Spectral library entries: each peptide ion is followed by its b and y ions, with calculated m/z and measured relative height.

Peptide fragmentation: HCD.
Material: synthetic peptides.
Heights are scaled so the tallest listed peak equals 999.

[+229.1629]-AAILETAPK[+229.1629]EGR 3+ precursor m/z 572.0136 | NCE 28
175.119	301	y1
232.140	903	y2
301.207	315	b1
361.183	55	y3
372.244	465	b2
408.250	493	y5^2+
443.769	192	y6^2+
485.328	890	b3
494.293	999	y7^2+
558.814	150	y8^2+
598.413	698	b4
615.356	287	y9^2+
671.898	219	y10^2+
677.429	192	b9^2+
707.417	452	y11^2+
718.441	27	y4
727.455	876	b5
741.950	807	b10^2+
770.461	410	b11^2+
815.494	506	y5
828.503	260	b6
886.531	178	y6
899.540	192	b7
987.578	219	y7
1116.621	205	y8
1229.705	205	y9
1342.789	27	y10

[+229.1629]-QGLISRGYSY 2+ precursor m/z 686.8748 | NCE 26
182.081	140	y1
269.113	509	y2
358.229	649	b1
415.250	130	b2
442.779	759	b6^2+
471.290	90	b7^2+
528.334	380	b3
552.822	320	b8^2+
596.338	679	b9^2+
641.418	559	b4
645.299	90	y5
728.450	230	b5
732.331	280	y6
845.415	300	y7
958.499	210	y8
1015.521	999	y9
1104.636	90	b8

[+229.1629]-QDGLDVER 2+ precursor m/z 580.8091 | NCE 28
175.119	589	y1
304.162	30	y2
358.229	140	b1
403.230	999	y3
473.256	559	b2
518.257	30	y4
530.277	30	b3
643.361	50	b4
688.362	350	y6
758.388	619	b5
803.389	60	y7
857.457	100	b6
986.499	180	b7

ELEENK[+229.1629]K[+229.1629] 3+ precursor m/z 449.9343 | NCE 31
243.134	70	b2
367.270	280	y2^2+
376.276	470	y1
424.292	639	y3^2+
488.813	809	y4^2+
553.335	999	y5^2+
609.877	60	y6^2+

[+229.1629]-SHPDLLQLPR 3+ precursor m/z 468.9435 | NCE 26
175.119	70	y1
227.634	60	b2^2+
272.172	130	y2
313.703	20	y5^2+
317.202	70	b1
333.674	809	b4^2+
385.256	160	y3
390.216	450	b5^2+
446.758	170	b6^2+
454.261	999	b2
476.285	829	y8^2+
510.787	120	b7^2+
513.314	509	y4
567.329	20	b8^2+
626.398	360	y5
666.341	80	b4
739.482	360	y6
779.425	20	b5
854.509	180	y7
892.509	20	b6
951.562	20	y8

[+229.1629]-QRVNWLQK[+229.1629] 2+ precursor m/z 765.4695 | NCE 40
358.229	210	b1
376.276	999	y1
504.334	340	y2
514.330	410	b2
613.398	120	b3
617.418	280	y3
727.441	160	b4
803.498	180	y4
917.541	290	y5
1016.609	190	y6
1026.605	200	b6
1154.663	200	b7